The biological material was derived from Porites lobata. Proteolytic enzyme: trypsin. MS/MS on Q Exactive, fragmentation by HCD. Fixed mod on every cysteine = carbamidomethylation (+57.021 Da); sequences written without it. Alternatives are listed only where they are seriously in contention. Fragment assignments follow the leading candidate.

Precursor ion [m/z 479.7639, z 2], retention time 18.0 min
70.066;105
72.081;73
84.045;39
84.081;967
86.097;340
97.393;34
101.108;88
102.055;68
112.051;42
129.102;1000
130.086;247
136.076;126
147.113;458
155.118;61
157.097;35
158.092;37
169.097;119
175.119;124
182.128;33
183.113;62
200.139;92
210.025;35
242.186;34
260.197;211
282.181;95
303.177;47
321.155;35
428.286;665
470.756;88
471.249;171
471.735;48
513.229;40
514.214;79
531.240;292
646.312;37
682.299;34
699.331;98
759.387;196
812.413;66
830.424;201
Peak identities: y1 +K = 147.113, y2 +L = 260.197, y4 +PA = 428.286, y7 +SED = 759.387, y8 +A = 830.424, b2 +KA = 200.139, b5 +SED = 531.240, b7 +PA = 699.331, b8 +L = 812.413, y1-H2O = 129.102, y1-NH3 = 130.086, y2-H2O = 242.186, b2-H2O = 182.128, b2-NH3 = 183.113, b5-H2O = 513.229, b5-NH3 = 514.214, b7-NH3 = 682.299, a1 = 101.108, p-H2O^2+ = 470.756, p-NH3^2+ = 471.249, int. PA = 169.097, int. PAL = 282.181, imm(P) = 70.066, imm(E-H2O) = 84.045, imm(K-NH3) = 84.081, imm(L/I) = 86.097, imm(E) = 102.055
Best match: KASEDPALK, probability 99%
PTMs: none; Elemental formula: C41H71N11O15; Calculated mass: 957.5131 Da; Mass error: +0.1 ppm; Backbone bonds with an ion: 5 of 8; Measured neutral mass: 957.513 Da; Order not shown by the fragments: S3-D5, P6-A7